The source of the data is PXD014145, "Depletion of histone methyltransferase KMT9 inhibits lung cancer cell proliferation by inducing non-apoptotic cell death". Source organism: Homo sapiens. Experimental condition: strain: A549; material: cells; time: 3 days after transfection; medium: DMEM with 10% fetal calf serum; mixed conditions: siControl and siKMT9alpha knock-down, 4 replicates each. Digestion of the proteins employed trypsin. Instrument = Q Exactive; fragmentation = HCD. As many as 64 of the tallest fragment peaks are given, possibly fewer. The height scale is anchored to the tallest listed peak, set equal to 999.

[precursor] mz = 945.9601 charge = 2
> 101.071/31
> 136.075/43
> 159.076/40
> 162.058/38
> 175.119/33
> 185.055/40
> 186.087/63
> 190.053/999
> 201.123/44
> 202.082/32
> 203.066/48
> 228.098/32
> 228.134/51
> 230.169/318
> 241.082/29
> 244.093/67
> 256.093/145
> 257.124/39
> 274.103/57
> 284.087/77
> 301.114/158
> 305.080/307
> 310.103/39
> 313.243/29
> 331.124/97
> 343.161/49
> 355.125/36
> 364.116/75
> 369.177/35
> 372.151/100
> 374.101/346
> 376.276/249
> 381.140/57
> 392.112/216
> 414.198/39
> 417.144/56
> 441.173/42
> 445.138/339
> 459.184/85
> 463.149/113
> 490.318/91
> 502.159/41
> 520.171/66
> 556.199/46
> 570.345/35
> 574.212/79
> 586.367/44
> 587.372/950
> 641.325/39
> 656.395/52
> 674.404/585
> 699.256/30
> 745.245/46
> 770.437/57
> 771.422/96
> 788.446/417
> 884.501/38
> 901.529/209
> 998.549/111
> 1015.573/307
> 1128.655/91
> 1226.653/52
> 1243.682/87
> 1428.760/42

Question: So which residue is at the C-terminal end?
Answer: K = lysine.

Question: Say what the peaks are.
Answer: 376.276 [y1+], 490.318 [y2+], 587.372 [y3+], 674.404 [y4+], 788.446 [y5+], 901.529 [y6+], 1015.573 [y7+], 1128.655 [y8+], 1243.682 [y9+], 1428.760 [y11+], 190.053 [b1+], 305.080 [b2+], 392.112 [b3+], 463.149 [b4+], 520.171 [b5+], 570.345 [y3-NH3+], 656.395 [y4-H2O+], 770.437 [y5-H2O+], 771.422 [y5-NH3+], 884.501 [y6-NH3+], 998.549 [y7-NH3+], 1226.653 [y9-NH3+], 241.082 [b2-CH4SO+], 374.101 [b3-H2O+], 445.138 [b4-H2O+], 502.159 [b5-H2O+], 699.256 [b7-CH4SO+], 745.245 [b7-H2O+], 162.058 [a1+], 364.116 [a3+], 159.076 [int. SA], 185.055 [int. DS-H2O], 186.087 [int. GQ], 202.082 [int. NS], 203.066 [int. DS], 228.134 [int. IN], 244.093 [int. QD], 256.093 [int. DSA-H2O], 257.124 [int. AGQ], 274.103 [int. DSA], 301.114 [int. GQD], 331.124 [int. DSAG], 343.161 [int. DIN], 372.151 [int. AGQD], 414.198 [int. GQDI], 101.071 [Imm-Q], 230.169 [tag ion]

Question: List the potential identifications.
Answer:
1. [+42.0106]-M[+15.9949]DSAGQDINLNSPNK[+229.1629] (very strong, 99%)

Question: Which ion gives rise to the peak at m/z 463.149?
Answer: At m/z 463.149 the ion is b4+, which denotes the first 4 residues (MDSA), charge 1+.